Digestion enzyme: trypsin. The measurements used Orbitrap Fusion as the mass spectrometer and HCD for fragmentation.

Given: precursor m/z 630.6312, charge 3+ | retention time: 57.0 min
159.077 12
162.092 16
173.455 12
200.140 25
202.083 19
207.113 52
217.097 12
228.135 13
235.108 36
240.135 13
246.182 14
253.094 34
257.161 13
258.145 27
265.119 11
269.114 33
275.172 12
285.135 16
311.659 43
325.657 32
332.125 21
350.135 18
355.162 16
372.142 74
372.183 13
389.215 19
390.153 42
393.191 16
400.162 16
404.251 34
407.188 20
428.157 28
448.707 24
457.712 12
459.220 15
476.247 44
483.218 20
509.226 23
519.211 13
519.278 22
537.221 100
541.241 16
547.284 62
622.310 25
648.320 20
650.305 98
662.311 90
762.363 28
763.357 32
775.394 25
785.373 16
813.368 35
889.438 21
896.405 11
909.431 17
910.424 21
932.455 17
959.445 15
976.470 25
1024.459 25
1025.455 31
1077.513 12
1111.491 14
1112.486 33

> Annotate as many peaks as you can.
275.172 → y2 +QK
389.215 → y3 +N
476.247 → y4 +S
547.284 → y5 +A
662.311 → y6 +D
775.394 → y7 +L
889.438 → y8 +N
976.470 → y9 +S
1077.513 → y10 +T
253.094 → b2 +HD
390.153 → b3 +H
537.221 → b4 +F
269.114 → b4²⁺
650.305 → b5 +L
325.657 → b5²⁺
813.368 → b6 +Y
407.188 → b6²⁺
457.712 → b7²⁺ +T
257.161 → y2-H2O
258.145 → y2-NH3
459.220 → y4-NH3
959.445 → y9-NH3
372.142 → b3-H2O
519.211 → b4-H2O
896.405 → b7-H2O
448.707 → b7-H2O²⁺
509.226 → a4
622.310 → a5
785.373 → a6
159.077 → internal-AS
200.140 → internal-NL-CO
202.083 → internal-SN
228.135 → internal-NL
265.119 → internal-YT
285.135 → internal-HF
400.162 → internal-DHF

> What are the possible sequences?
#1 HDHFLYTSNLDASNQK | 99%

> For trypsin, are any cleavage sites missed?
No missed cleavages.

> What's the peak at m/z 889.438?
m/z 889.438 is assigned as y8, that is, the last 8 residues (NLDASNQK), charge 1+.